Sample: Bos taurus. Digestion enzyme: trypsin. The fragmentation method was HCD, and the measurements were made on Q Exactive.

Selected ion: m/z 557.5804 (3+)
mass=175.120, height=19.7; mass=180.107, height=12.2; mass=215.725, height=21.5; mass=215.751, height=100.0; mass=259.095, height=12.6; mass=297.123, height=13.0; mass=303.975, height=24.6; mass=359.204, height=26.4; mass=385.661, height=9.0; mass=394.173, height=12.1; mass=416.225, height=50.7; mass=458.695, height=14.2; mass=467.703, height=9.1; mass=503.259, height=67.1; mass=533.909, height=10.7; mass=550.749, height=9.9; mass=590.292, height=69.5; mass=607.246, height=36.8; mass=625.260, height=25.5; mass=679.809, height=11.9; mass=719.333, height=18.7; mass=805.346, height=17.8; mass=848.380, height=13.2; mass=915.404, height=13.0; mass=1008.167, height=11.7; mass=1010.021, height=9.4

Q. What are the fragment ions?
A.
- y(1), 175.120
- y(3), 359.204
- y(3)^2, 180.107
- y(4), 416.225
- y(5), 503.259
- y(6), 590.292
- y(7), 719.333
- y(8), 848.380
- b(5), 625.260
- b(5)-H2O, 607.246
- b(7)-H2O, 805.346
- b(8)-H2O^2, 467.703
- int(EE), 259.095

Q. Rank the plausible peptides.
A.
1) ETQHEPTEESSGPSR [99%]